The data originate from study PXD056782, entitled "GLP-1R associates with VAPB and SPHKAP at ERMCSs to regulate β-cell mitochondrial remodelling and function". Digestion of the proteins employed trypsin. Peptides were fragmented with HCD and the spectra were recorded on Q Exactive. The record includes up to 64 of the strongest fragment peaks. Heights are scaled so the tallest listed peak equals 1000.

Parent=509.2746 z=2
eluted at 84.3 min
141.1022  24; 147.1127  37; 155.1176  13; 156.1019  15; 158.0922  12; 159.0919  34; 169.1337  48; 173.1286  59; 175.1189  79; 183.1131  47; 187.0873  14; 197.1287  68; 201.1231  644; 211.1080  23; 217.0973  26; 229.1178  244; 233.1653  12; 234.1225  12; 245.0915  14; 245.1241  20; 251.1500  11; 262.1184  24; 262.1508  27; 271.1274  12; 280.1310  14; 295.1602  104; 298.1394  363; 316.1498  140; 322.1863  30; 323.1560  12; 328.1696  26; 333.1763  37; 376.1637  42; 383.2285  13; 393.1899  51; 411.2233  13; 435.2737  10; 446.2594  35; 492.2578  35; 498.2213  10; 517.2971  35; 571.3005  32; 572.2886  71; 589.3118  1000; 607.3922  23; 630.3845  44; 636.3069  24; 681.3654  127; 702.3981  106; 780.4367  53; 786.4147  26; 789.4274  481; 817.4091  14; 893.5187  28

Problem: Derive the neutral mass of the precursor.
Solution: The calculation (m/z − 1.00728) × 2 returns 1016.535 Da.

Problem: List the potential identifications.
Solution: DLSLPVMSR, high

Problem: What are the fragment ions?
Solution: 589.3118: y5; 201.1231: a2; 789.4274: y7; 298.1394: b3-H2O; 229.1178: b2; 316.1498: b3; 702.3981: y6; 295.1602: y5^2; 175.1189: y1; 572.2886: y5-NH3; 197.1287: internal PV; 393.1899: y3; 169.1337: internal PV-CO; 376.1637: y3-NH3; 492.2578: y4; 571.3005: y5-H2O; 262.1508: y2; 328.1696: internal PVM; 211.1080: b2-H2O; 245.1241: y2-NH3; 411.2233: b4-H2O; 158.0922: y1-NH3

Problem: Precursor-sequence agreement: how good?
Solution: The calculated m/z equals 509.2735; accordingly, the error equals +2.1 ppm.

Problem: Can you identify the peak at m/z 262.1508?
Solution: That peak, m/z 262.1508, is y2: the last 2 residues (SR), charge 1+.

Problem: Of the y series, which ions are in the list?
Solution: y1, y2, y3, y4, y5, y6 and y7.